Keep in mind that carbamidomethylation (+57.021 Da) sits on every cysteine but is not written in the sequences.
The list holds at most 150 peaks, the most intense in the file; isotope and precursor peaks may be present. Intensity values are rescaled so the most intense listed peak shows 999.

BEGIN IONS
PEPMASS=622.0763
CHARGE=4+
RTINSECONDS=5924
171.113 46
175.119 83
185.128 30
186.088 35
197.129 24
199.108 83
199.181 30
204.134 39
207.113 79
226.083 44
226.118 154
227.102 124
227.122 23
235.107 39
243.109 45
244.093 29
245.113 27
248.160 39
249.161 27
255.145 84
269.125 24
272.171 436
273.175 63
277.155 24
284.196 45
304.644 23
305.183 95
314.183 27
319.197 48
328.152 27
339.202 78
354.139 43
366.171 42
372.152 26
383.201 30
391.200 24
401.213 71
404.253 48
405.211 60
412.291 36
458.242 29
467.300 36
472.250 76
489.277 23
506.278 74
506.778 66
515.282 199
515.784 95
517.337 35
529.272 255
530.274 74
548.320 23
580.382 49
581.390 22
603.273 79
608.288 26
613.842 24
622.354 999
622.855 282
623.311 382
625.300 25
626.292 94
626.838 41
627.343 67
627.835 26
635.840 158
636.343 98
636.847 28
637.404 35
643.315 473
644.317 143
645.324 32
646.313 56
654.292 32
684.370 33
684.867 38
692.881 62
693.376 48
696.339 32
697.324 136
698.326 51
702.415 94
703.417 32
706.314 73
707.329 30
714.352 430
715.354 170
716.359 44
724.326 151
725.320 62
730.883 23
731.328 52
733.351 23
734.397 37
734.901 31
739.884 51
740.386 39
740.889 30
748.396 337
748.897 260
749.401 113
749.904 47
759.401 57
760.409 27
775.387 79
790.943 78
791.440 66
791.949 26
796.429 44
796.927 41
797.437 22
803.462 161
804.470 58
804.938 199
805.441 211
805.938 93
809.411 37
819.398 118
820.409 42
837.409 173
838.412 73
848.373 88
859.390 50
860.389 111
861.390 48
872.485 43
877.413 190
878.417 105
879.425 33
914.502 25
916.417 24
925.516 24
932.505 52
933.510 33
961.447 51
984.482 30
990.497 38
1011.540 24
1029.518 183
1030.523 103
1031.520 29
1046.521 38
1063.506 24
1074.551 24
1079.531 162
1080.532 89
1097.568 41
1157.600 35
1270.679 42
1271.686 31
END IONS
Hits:
* KGQSSDQQGLKLPQIYANGAEPR (almost certain)
Calculated mass: 2484.2721 Da
Precursor mass error: +1.6 ppm
Share of listed intensity explained: 52%
Cleavages seen: 17 of 22
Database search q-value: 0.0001
Precursor neutral mass: 2484.276 Da
Residues whose order the peaks leave open: K1-Q3, S5-D6, L10-K11, A20-E21
Annotation: 643.32 y6+, 272.17 y2+, 714.35 y7+, 748.40 b14++, 748.90 b14++ 13C, 529.27 y5+, 805.44 b15++ 13C, 804.94 b15++, 877.41 y8+, 715.35 y7+ 13C, 635.84 b12++, 226.12 int(PQ), 644.32 y6+ 13C, 697.32 y7-NH3+, 227.10 int(EP), 749.40 b14++ 13C2, 860.39 y8-NH3+, 878.42 y8+ 13C, 636.34 b12++ 13C, 626.29 y6-NH3+, 805.94 b15++ 13C2, 255.15 y2-NH3+, 175.12 y1+, 199.11 int(EP-CO), 603.27 b6+, 207.11 int(YA-CO), 339.20 int(LPQ), 472.25 y4+, 530.27 y5+ 13C, 401.21 b4+, 273.18 y2+ 13C, 405.21 int(QIY), 731.33 b7+, 739.88 b14-NH3++, 698.33 y7-NH3+ 13C, 859.39 b8+, 861.39 y8-NH3+ 13C, 749.90 b14++ 13C3, 171.11 int(GL), 243.11 int(ANG), 716.36 y7+ 13C2, 796.43 b15-NH3++, 1270.68 b12+, 366.17 b7++, 796.93 b15-NH3++ 13C, 626.84 b12-H2O++, 740.39 b14-NH3++ 13C, 235.11 int(YA), 990.50 y9+, 684.87 b13++ 13C, 412.29 int(GLKL), 467.30 int(KLPQ), 1157.60 b11+, 186.09 int(GQ), 879.43 y8+ 13C2, 684.37 b13++, 696.34 y7-H2O+, 645.32 y6+ 13C2, 1271.69 b12+ 13C, 740.89 b14-NH3++ 13C2, 383.20 b4-H2O+, 244.09 int(DQ), 636.85 b12++ 13C2, 249.16 int(IY-CO), 314.18 b3+, 372.15 int(DQQ), 625.30 y6-H2O+, 916.42 b9+, 277.16 int(IY), 227.12 int(PQ) 13C

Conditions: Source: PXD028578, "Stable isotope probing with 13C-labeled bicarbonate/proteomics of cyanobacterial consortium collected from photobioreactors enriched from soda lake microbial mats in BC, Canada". Sample conditions: organism: cyanobacterial consortium (Candidatus Phormidium alkaliphilum with heterotrophic bacteria); material: cell pellet; treatment: 13C-bicarbonate (2% 13C); setting: stirred photobioreactor, 16:8 h light:dark. Peptides were produced with trypsin as the protease. Recorded with HCD fragmentation (instrument: Q Exactive).